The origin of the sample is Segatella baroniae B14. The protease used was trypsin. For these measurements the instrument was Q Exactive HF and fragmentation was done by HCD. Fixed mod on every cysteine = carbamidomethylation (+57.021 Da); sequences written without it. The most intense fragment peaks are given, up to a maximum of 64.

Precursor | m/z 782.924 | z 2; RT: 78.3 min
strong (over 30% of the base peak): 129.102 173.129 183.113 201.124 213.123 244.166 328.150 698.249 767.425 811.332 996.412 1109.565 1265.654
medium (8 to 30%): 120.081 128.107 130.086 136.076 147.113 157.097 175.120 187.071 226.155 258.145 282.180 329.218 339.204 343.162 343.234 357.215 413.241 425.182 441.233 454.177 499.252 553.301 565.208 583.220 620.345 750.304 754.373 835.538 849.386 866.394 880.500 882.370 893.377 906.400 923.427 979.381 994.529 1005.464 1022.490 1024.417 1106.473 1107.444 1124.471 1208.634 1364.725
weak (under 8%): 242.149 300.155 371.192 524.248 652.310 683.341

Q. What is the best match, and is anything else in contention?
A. VTVGVDNIFNYVPK [near certain]

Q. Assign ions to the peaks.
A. 120.081: imm F | 129.102: y1-H2O | 130.086: y1-NH3 | 136.076: imm Y | 147.113: y1 | 157.097: int(VG) | 173.129: a2 | 183.113: b2-H2O | 201.124: b2 | 226.155: y2-H2O | 244.166: y2 | 258.145: int(TVG) | 282.180: b3-H2O | 329.218: a4 | 339.204: b4-H2O | 343.162: int(DNI) | 343.234: y3 | 357.215: b4 | 371.192: int(VGVD) | 425.182: int(FNY) | 524.248: int(FNYV) | 553.301: b6-H2O | 620.345: y5 | 880.500: y7 | 994.529: y8 | 1109.565: y9 | 1208.634: y10 | 1265.654: y11 | 1364.725: y12

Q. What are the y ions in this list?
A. y1, y2, y3, y5, y7, y8, y9, y10, y11 and y12.